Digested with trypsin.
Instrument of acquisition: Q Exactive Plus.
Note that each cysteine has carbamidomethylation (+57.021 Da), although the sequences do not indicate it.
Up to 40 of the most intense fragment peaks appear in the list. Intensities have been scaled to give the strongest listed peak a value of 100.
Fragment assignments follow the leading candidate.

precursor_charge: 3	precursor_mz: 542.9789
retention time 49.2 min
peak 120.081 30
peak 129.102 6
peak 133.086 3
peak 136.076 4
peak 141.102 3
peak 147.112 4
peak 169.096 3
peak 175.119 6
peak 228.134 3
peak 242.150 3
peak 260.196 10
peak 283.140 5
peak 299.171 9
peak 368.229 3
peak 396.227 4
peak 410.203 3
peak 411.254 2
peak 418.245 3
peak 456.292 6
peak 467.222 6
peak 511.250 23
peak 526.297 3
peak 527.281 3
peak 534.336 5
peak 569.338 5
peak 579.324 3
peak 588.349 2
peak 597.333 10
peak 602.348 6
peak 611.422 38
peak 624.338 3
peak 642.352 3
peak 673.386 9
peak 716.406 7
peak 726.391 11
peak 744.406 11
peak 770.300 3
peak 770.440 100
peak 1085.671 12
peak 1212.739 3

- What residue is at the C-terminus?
  Lysine, symbol K.

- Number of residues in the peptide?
  16 residues long.

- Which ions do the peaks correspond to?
  770.440 y7, 120.081 imm. F, 511.250 int. PANLD, 744.406 b8, 726.391 b8-H2O, 597.333 b7, 260.196 y2, 673.386 y6, 299.171 b3, 716.406 a8, 602.348 y5, 129.102 y1-H2O, 569.338 a7, 283.140 int. PAN, 147.112 y1, 624.338 int. PANLDL, 579.324 b7-H2O, 141.102 int. PA-CO, 242.150 b2, 169.096 int. PA, 228.134 int. NL

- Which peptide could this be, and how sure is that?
  IQGIGAGFIPANLDLK, confident, 98%

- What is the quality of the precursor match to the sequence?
  We calculate m/z 542.9786, so the error is +0.5 ppm.

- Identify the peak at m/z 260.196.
  m/z 260.196 corresponds to y2, i.e. the last 2 residues (LK), charge 1+.